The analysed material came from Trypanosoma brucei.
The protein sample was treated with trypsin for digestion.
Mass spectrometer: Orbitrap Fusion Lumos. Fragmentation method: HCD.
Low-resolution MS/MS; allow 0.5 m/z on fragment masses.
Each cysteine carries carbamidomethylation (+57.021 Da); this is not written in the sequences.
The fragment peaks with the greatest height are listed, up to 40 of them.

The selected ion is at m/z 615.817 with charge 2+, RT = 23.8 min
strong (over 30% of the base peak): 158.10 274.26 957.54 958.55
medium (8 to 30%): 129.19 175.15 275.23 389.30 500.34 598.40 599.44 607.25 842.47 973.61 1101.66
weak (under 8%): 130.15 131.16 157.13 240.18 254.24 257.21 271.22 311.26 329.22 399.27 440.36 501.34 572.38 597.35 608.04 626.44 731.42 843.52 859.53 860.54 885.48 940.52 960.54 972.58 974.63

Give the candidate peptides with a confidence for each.
NRQNITDDVR (secure, 99%)

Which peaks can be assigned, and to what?
y1-H2O = 157.13, y1-NH3 = 158.10, y1 = 175.15, b2-NH3 = 254.24, y2-NH3 = 257.21, b2 = 271.22, y2 = 274.26, y3 = 389.30, b3 = 399.27, a5 = 598.40, b5 = 626.44, b7 = 842.47, b7 iso1 = 843.52, b8-NH3 = 940.52, b8 = 957.54, b8 iso1 = 958.55, y8 = 960.54

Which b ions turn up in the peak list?
b2, b3, b5, b7 and b8.

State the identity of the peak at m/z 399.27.
Peak at m/z 399.27, assigned b3: the first 3 residues (NRQ), charge 1+.

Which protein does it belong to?
Mitochondrial intermediate peptidase, putative (Tb10.6k15.0490, Q389Z4), residues 285 to 294.